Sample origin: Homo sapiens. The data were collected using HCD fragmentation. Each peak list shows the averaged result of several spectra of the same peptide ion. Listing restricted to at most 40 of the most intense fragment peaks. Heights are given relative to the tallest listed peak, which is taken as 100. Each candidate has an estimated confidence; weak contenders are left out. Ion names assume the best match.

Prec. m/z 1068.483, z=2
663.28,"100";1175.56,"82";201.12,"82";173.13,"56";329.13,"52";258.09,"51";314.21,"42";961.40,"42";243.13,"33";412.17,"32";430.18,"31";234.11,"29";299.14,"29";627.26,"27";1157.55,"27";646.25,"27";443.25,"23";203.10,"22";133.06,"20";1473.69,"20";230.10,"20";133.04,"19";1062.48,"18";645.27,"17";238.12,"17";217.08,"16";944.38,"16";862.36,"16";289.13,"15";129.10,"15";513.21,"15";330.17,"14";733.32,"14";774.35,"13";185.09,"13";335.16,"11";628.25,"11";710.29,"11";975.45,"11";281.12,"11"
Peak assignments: Imm-C(cam) at 133.04, y1 at 133.06, a2 at 173.13, int(PS) at 185.09, b2 at 201.12, int(TT) at 203.10, y2-NH3 at 217.08, int(PC[Carbamidomethyl]-CO) at 230.10, y2 at 234.11, int(LE) at 243.13, int(PC[Carbamidomethyl]) at 258.09, int(PSN-H2O) at 281.12, int(C[Carbamidomethyl]K) at 289.13, int(PSN) at 299.14, b3 at 314.21, int(PC[Carbamidomethyl]A) at 329.13, int(LES) at 330.17, y3 at 335.16, int(PC[Carbamidomethyl]AT) at 430.18, b4 at 443.25, int(PSNPC[Carbamidomethyl]A) at 627.26, int(PSNPC[Carbamidomethyl]A) isotope at 628.25, y6-H2O at 645.27, y6-NH3 at 646.25, y6 at 663.28, b7 at 774.35, y9-NH3 at 944.38, y9 at 961.40, b9 at 1062.48, b10-H2O at 1157.55, b10 at 1175.56, b13 at 1473.69
Interpretation: SLLESEDC[Carbamidomethyl]KLPSNPC[Carbamidomethyl]ATTN (prob. 0.99)
Theoretical neutral mass: 2134.9511 Da | Bonds covered: 10 of 18 | Residues whose order the peaks leave open: S1-L2, S5-D7, C8-K9, P11-N13, P14-A16